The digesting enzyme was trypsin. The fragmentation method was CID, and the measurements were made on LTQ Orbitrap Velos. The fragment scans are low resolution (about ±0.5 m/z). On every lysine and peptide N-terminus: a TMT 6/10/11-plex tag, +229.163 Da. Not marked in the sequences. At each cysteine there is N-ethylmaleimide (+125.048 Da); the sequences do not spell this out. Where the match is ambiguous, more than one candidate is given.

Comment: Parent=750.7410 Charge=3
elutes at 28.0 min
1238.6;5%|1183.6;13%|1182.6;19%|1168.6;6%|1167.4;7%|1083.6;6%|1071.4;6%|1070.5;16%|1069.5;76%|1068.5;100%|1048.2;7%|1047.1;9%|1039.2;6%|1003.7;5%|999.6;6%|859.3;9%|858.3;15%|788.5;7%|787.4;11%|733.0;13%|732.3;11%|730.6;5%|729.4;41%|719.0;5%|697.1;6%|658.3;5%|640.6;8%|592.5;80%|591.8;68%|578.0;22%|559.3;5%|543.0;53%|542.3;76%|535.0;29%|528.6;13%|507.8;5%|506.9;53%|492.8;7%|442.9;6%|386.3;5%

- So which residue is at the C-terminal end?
  It is arginine (R).

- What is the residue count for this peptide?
  Peptide length = 17 residues.

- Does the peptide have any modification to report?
  No reportable modification.

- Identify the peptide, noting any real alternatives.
  RQEQIQAVPIANCQAAR (confidence 0.99)

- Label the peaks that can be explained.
  386.3 = b(1), 442.9 = b(5)^2, 506.9 = b(6)^2, 535.0 = y(9)^2, 542.3 = b(7)^2, 591.8 = b(8)^2, 640.6 = b(9)^2, 697.1 = b(10)^2, 732.3 = b(11)^2, 787.4 = y(6), 858.3 = y(7), 859.3 = y(7)+i, 1068.5 = y(9), 1069.5 = y(9)+i, 1083.6 = b(7), 1167.4 = y(10), 1168.6 = y(10)+i, 1182.6 = b(8), 1183.6 = b(8)+i, 1238.6 = y(11)

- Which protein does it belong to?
  Plectin (Plec, Q9QXS1), residues 1374 to 1390.

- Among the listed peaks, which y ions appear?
  y6, y7, y9, y10 and y11.

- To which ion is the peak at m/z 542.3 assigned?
  Peak at m/z 542.3, assigned b(7)^2: the first 7 residues (RQEQIQA), charge 2+.